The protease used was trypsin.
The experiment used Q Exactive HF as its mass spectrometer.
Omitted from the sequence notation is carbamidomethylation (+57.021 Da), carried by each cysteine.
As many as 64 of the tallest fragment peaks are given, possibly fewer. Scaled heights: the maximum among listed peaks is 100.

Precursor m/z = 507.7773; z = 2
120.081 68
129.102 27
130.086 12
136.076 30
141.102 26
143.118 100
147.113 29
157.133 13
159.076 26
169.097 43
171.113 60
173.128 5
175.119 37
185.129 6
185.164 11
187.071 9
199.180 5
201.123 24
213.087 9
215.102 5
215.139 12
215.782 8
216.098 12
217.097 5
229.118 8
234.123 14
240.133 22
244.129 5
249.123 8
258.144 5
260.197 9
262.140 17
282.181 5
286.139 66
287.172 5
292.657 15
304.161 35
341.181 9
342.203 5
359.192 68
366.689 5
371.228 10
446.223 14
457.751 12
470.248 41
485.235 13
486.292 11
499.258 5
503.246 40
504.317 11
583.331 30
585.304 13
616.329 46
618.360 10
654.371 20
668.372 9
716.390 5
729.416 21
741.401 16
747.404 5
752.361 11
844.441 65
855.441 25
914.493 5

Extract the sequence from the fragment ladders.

The uncharged mass of the precursor at m/z 507.7773 (2+) is 1013.540 Da.

Beginning at water plus a proton (19.018), read the y ions from the C-terminus:
y1 147.113: +128.095 = K
y2 262.140: +115.027 = D
y3 359.192: +97.052 = P
y4 446.223: +87.031 = S
y5 503.246: +57.023 = G
y6 616.329: +113.083 = L/I
y7 729.416: +113.087 = L/I
y8 844.441: +115.025 = D
MH+ - last y ion: 170.11 = a gap that may be A + V, or G + L/I (this step gives no order)

b series, N-terminal end first, starting from the mass of a proton (1.007):
b2 171.113: +170.106 = a gap that may be A + V, or G + L/I (this step gives no order)
b3 286.139: +115.026 = D

These steps get as far as <gap 170.106>DLLGSPDK, leaving the gaps open. L = Leu or Ile.

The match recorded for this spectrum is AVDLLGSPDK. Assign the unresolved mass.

AV weighs 170.106, for the gap of 170.106.
The whole peptide comes to 1013.539 Da, against 1013.540 measured.

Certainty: 99%
Interpreted peaks:
  129.102 y1-H2O
  130.086 y1-NH3
  143.118 a2
  147.113 y1
  171.113 b2
  201.123 int(DL-CO)
  213.087 int(PD)
  215.102 int(VD)
  229.118 int(DL)
  244.129 y2-H2O
  258.144 a3
  262.140 y2
  286.139 b3
  341.181 y3-H2O
  342.203 int(DLL)
  359.192 y3
  371.228 int(LLGS)
  446.223 y4
  485.235 y5-H2O
  499.258 prec-NH3^2+
  503.246 y5
  616.329 y6
  729.416 y7
  844.441 y8